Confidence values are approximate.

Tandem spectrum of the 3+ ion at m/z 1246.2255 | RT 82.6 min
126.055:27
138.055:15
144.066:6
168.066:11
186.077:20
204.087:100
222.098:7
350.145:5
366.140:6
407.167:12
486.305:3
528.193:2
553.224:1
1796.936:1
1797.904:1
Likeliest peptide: no reliable match

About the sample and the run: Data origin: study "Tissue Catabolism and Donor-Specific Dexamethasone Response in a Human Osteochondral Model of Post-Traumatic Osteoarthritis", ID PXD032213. The biological material was derived from Homo sapiens. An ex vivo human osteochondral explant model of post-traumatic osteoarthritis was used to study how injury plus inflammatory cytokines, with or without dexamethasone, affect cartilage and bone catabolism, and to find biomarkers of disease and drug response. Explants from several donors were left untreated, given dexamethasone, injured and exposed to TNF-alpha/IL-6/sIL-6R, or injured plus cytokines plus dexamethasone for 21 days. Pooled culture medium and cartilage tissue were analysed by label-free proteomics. Recorded for this sample: material: articular cartilage; clinical group: normal (Collins grade 0-1); treatment: no treatment; time: 21 days culture; medium: low-glucose phenol red-free DMEM. Proteins were cut into peptides with trypsin. These are HCD spectra acquired on Q Exactive HF-X.